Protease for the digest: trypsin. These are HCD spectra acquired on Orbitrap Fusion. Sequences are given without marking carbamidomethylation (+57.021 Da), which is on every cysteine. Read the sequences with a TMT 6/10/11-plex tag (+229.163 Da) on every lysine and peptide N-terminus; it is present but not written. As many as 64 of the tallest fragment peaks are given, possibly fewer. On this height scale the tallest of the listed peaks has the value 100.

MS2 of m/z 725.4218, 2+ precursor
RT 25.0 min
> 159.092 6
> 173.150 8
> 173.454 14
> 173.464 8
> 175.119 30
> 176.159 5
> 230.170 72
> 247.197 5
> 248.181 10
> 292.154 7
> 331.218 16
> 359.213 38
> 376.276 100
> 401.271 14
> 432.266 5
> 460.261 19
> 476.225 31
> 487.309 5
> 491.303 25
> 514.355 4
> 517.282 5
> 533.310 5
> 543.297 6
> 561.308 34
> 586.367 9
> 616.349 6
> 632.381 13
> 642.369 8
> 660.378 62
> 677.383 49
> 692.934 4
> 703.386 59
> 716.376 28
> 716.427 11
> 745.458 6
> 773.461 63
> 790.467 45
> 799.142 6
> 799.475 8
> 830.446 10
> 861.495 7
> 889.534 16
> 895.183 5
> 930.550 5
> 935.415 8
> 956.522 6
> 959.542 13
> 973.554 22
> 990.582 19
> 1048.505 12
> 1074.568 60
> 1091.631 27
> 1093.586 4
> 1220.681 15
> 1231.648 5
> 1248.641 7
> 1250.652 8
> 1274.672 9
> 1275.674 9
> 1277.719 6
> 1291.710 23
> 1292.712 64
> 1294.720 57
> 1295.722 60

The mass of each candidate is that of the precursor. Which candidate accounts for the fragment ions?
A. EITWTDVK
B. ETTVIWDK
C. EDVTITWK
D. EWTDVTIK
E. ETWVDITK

ETTVIWDK, listed as B. Per candidate, the matched b and y ions number 4 for A, 14 for B, 4 for C, 4 for D and 6 for E.

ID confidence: secure, 99%
Peak labels: [(376.276, "y1"), (230.170, "intact tag"), (773.461, "b5"), (660.378, "b4"), (1074.568, "b7"), (677.383, "y3"), (790.467, "y4"), (359.213, "b1"), (561.308, "b3"), (1091.631, "y7"), (491.303, "y2"), (973.554, "y6-NH3"), (460.261, "b2"), (990.582, "y6"), (889.534, "y5"), (331.218, "a1"), (632.381, "a4"), (959.542, "b6"), (642.369, "b4-H2O"), (543.297, "b3-H2O"), (159.092, "imm(W)"), (533.310, "a3"), (432.266, "a2")]